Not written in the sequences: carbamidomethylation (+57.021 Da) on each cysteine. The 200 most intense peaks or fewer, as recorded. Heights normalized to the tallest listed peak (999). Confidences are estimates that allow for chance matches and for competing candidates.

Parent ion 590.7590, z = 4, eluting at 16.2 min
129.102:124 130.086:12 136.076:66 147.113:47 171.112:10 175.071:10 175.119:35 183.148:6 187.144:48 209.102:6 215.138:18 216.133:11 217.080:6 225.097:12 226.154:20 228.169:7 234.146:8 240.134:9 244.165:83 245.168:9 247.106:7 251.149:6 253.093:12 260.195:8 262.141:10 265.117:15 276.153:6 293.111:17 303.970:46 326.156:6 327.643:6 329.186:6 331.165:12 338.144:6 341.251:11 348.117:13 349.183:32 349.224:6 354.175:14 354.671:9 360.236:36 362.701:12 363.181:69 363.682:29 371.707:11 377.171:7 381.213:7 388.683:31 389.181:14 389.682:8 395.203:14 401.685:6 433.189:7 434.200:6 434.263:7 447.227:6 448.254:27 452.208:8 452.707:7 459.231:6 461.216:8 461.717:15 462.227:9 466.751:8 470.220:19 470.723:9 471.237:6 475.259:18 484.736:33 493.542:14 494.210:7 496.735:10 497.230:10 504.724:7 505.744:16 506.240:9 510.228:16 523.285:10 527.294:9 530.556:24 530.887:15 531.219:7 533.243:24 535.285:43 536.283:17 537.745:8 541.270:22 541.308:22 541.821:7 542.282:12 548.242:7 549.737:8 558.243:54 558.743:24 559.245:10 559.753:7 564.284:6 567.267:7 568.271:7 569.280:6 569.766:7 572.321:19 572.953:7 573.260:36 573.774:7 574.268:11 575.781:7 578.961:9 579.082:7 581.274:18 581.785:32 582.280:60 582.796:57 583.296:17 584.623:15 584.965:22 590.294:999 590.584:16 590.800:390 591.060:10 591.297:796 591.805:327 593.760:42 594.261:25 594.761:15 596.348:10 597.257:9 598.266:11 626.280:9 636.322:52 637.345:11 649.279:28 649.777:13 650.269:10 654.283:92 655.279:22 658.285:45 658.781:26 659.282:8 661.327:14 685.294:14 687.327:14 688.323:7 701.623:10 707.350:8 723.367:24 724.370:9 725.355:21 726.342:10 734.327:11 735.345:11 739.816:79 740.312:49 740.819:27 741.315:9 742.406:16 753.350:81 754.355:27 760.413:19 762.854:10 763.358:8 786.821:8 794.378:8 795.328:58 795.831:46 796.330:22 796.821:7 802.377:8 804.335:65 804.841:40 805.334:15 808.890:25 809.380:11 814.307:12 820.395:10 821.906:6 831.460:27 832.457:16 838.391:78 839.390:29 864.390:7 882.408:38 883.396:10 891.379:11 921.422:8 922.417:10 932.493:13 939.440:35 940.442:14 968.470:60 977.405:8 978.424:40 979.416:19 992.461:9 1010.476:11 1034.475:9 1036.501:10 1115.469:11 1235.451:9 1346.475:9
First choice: GSLHDSGVEYEAHSDDKCEPK - confident
PTMs: only the fixed ones
Chemical formula: C97H146N28O39S
Mass error: +2.0 ppm
Share of listed intensity explained: 25%
Bonds covered: 17 of 20
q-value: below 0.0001
Organism: Homo sapiens
Ion assignments:
y1: 147.113
y2: 244.165
y4: 533.243
y5: 661.327
y5++: 331.165
y6++: 388.683
y7: 891.379
y8: 978.424
y9: 1115.469
y9++: 558.243
y10++: 593.760
y11++: 658.285
y12++: 739.816
y12+++: 493.542
y13++: 804.335
y18+++: 701.623
b4: 395.203
b5: 510.228
b6: 597.257
b7: 654.283
b7++: 327.643
b8: 753.350
b9: 882.408
y1-H2O: 129.102
y1-NH3: 130.086
y2-H2O: 226.154
y9-NH3++: 549.737
y11-H2O++: 649.279
y13-H2O++: 795.328
b3-H2O: 240.134
b8-H2O: 735.345
b9-H2O: 864.390
a8: 725.355
int EAH: 338.144
Y immonium: 136.076
y2 iso1: 245.168
y6++ iso1: 389.181
y6++ iso2: 389.682
y9++ iso1: 558.743
y9++ iso2: 559.245
y10++ iso1: 594.261
y10++ iso2: 594.761
y11-H2O++ iso1: 649.777
y11++ iso1: 658.781
y11++ iso2: 659.282
y12++ iso1: 740.312
y12++ iso2: 740.819
y12++ iso3: 741.315
b8 iso1: 754.355
y13-H2O++ iso1: 795.831
y13-H2O++ iso2: 796.330
y13++ iso1: 804.841

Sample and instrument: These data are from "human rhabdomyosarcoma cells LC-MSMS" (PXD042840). Sample origin: Homo sapiens. Recorded for this sample: run type: blank. Peptides were generated by digestion with trypsin. Precursors were fragmented using HCD; instrument: Q Exactive HF.